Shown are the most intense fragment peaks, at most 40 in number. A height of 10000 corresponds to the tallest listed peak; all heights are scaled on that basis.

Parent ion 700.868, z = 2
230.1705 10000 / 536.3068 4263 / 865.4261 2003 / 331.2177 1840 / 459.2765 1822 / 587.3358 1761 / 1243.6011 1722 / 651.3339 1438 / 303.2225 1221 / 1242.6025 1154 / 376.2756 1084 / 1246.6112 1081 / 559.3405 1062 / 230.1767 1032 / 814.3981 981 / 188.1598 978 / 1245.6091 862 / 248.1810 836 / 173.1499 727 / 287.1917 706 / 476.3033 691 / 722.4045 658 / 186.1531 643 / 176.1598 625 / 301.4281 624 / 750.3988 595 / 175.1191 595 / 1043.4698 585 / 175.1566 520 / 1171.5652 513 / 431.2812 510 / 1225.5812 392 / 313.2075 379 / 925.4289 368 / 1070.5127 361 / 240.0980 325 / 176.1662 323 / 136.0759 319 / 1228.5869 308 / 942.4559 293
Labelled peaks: 376.2756 y1 +K(tmt), 536.3068 y2 +C(cam), 651.3339 y3 +D, 814.3981 y4 +Y, 942.4559 y5 +Q, 1070.5127 y6 +Q, 331.2177 b1 +(tmt)-T, 459.2765 b2 +Q, 587.3358 b3 +Q, 750.3988 b4 +Y, 865.4261 b5 +D, 925.4289 y5-NH3, 303.2225 a1, 431.2812 a2, 559.3405 a3, 722.4045 a4, 136.0759 immonium Y, 230.1705 intact tag
Proposed sequence: (tmt)-TQQYDC(cam)K(tmt), probability 99%
Mods: a TMT 6/10/11-plex tag on the N-terminus, carbamidomethylation on C6 and a TMT 6/10/11-plex tag on K7; Molecular formula: C54[13C]8H99N13[15N]2O19S; Calculated mass: 1399.7171 Da; Cleavages seen: 6 of 6; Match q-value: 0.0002; Protein: Breakpoint cluster region protein (Bcr, Q6PAJ1); Protein's organism: Mus musculus; Precursor neutral mass: 1399.721 Da; Residues whose order the peaks leave open: none

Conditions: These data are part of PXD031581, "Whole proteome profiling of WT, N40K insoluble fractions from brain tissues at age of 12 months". Organism: Mus musculus. Recorded for this sample: run type: fraction series; material: hippocampus; time: 12 months of age; extract: RIPA-insoluble fraction (8 M urea, 2% SDS); tmt mix: wild type and N40K transgenic; fraction: 36. Cleavage enzyme: trypsin. The instrument was Q Exactive HF, and the fragmentation method was HCD.